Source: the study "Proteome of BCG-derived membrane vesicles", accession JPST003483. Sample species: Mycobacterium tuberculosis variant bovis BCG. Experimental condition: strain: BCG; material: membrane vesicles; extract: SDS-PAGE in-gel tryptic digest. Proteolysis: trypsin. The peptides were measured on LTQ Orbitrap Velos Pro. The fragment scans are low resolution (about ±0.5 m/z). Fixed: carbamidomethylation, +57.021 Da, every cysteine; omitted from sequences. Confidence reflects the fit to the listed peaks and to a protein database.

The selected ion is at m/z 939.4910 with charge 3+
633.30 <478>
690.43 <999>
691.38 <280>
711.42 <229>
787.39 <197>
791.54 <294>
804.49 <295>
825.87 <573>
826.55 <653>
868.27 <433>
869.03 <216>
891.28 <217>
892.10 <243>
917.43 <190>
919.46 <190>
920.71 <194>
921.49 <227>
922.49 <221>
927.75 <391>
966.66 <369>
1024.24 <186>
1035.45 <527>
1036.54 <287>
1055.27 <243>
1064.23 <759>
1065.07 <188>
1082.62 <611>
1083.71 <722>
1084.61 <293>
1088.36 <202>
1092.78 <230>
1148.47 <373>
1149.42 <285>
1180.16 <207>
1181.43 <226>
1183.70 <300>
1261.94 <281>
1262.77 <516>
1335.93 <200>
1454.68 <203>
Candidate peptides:
1) YPNLGPEVLVTN[Deamidated]GVTLIDETGPEIFK - 0.80
Ion assignments:
633.30 <478> (y_5)
690.43 <999> (y_6)
691.38 <280> (y_6 13C)
711.42 <229> (?)
787.39 <197> (?)
791.54 <294> (y_7)
804.49 <295> (?)
825.87 <573> (?)
826.55 <653> (?)
868.27 <433> (y_16^2)
869.03 <216> (?)
891.28 <217> (?)
892.10 <243> (?)
917.43 <190> (y_17^2)
919.46 <190> (?)
920.71 <194> (y_8)
921.49 <227> (?)
922.49 <221> (?)
927.75 <391> (?)
966.66 <369> (?)
1024.24 <186> (?)
1035.45 <527> (y_9)
1036.54 <287> (y_9 13C)
1055.27 <243> (b_20-H2O^2)
1064.23 <759> (b_20^2)
1065.07 <188> (?)
1082.62 <611> (b_10)
1083.71 <722> (b_21-H2O^2)
1084.61 <293> (?)
1088.36 <202> (y_20^2)
1092.78 <230> (b_21^2)
1148.47 <373> (y_10)
1149.42 <285> (y_10 13C)
1180.16 <207> (?)
1181.43 <226> (?)
1183.70 <300> (b_11)
1261.94 <281> (y_11 or b_24^2)
1262.77 <516> (?)
1335.93 <200> (b_25^2)
1454.68 <203> (b_14)